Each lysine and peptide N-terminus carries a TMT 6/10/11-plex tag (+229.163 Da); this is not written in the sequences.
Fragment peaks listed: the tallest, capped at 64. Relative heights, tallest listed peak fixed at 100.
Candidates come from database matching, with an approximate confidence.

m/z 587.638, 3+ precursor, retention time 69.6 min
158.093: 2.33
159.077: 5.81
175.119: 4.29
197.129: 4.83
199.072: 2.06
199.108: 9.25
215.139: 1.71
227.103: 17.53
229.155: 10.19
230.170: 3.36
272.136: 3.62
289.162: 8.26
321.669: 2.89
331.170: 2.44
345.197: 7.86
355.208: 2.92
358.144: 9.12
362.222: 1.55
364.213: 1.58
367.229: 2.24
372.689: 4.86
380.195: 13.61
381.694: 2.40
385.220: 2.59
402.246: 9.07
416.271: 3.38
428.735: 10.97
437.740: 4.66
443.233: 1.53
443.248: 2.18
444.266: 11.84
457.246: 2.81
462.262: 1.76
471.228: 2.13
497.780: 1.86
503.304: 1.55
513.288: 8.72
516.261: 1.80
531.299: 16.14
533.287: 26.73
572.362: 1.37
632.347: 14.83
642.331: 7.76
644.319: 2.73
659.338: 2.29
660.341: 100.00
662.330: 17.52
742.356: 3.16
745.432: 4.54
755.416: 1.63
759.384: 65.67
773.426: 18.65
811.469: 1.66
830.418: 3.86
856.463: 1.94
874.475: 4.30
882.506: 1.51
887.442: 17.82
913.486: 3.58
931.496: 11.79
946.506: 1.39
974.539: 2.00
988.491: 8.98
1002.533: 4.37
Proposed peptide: DVSEITGAPEMLGGR
Match probability: 0.99
Modifications: only the fixed ones
Chemical formula: C71[13C]4H126N19[15N]O26S
Calculated monoisotopic mass: 1759.8977 Da
Explained intensity: 88%
Bond coverage: 13 of 14
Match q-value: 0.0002
Organism: Drosophila melanogaster
Neutral mass: 1759.892 Da
Matched peaks: b4 (660.341); y7 (759.384); y5 (533.287); b5 (773.426); y9 (887.442); PE internal (227.103); y6 (662.330); b3 (531.299); a4 (632.347); y7^2 (380.195); b2 (444.266); b7 (931.496); PE-CO internal (199.108); PEM internal (358.144); y4 (402.246); y10 (988.491); b3-H2O (513.288); y3 (289.162); b1 (345.197); b4-H2O (642.331); TG internal (159.077); IT-H2O internal (197.129); a5 (745.432); b8 (1002.533); b6 (874.475); y1 (175.119); y8 (830.418); y3-NH3 (272.136); b7-H2O (913.486); a2 (416.271); intact tag (230.170); y7-NH3 (742.356); y6-H2O (644.319); y4-NH3 (385.220); y1-NH3 (158.093); PEML internal (471.228); a8 (974.539); b6-H2O (856.463); y5-NH3 (516.261); IT internal (215.139); b5-H2O (755.416); a3 (503.304)

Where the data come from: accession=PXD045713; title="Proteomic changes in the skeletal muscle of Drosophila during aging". Organism: Drosophila melanogaster. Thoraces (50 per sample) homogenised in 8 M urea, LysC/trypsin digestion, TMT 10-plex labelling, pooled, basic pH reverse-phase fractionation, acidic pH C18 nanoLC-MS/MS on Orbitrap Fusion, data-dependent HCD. Experimental condition: run type: fraction series; strain: w1118; material: thorax (skeletal muscle), male; mixed conditions: age 1 week and 8 weeks; fraction: 11. Digestion was done with trypsin. Spectra were acquired by HCD fragmentation; the instrument was Orbitrap Fusion.